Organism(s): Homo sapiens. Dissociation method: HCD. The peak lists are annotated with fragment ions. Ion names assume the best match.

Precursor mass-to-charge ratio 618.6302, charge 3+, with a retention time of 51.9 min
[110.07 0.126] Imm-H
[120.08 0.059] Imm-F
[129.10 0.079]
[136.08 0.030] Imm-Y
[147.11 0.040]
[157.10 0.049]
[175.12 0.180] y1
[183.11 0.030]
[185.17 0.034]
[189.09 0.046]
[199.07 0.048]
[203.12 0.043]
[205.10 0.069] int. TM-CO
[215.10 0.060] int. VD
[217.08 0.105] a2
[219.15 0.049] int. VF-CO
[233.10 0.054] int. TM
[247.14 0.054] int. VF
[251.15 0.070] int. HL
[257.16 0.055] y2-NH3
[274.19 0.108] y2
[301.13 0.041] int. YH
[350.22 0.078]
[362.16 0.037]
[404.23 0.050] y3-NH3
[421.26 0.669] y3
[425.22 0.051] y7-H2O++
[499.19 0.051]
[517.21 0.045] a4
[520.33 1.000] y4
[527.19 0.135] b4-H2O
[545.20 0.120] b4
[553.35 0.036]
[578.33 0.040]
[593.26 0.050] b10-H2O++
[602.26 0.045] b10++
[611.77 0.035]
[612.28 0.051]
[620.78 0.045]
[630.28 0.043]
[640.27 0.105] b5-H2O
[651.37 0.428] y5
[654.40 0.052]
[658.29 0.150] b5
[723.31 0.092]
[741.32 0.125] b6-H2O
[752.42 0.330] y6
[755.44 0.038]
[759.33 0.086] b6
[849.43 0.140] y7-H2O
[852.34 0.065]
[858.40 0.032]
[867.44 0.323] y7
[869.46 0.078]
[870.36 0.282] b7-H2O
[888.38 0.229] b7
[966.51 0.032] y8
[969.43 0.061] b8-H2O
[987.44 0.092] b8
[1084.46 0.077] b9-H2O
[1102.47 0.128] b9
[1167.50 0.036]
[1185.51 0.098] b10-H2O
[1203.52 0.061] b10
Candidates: {"EDYHLTEVDTMVFVR": "confident"}
Chemical formula: C82H124N20O27S | Monoisotopic mass: 1852.8665 Da | Backbone bonds with an ion: 11 of 14 | Species: Homo sapiens | Measured neutral mass: 1852.869 Da